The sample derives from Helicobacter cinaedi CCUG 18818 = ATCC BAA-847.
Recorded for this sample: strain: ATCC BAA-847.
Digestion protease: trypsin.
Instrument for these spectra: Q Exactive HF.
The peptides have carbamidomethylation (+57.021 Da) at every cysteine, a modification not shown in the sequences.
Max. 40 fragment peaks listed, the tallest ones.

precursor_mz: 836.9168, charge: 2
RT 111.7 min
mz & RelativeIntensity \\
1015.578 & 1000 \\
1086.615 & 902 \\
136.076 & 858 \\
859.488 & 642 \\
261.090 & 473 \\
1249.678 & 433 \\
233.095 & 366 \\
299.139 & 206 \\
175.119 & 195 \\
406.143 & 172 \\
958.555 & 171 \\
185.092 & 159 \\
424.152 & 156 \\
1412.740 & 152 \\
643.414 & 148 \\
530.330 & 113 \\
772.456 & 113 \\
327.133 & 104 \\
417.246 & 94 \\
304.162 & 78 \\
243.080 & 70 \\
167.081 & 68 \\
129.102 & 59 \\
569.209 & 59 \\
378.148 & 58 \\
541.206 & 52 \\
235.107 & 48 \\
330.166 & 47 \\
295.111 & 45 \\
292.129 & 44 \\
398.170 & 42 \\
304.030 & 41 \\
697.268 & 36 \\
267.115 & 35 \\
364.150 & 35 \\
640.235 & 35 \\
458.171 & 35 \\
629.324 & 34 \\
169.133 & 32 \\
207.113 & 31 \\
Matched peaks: 175.12 (y1) | 304.16 (y2) | 417.25 (y3) | 530.33 (y4) | 643.41 (y5) | 772.46 (y6) | 859.49 (y7) | 958.56 (y8) | 1015.58 (y9) | 1086.62 (y10) | 1249.68 (y11) | 1412.74 (y12) | 261.09 (b2) | 424.15 (b3) | 243.08 (b2-H2O) | 406.14 (b3-H2O) | 569.21 (b4-H2O) | 697.27 (b6-H2O) | 233.10 (a2) | 207.11 (int YA-CO) | 235.11 (int YA) | 267.12 (int MY-CO) | 292.13 (int YAG) | 295.11 (int MY) | 299.14 (int YY-CO) | 327.13 (int YY) | 330.17 (int SEI) | 398.17 (int YYA) | 458.17 (int MYY) | 136.08 (immonium Y)
Peptide matches:
1. EMYYAGVSEIIIER 0.99
PTMs: none
Matched intensity: 92%
Cleavages seen: 12 of 13
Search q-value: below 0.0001
Source protein: Small ribosomal subunit protein uS3 (rpsC, A0AAI8MLI8)
Taxon: Helicobacter cinaedi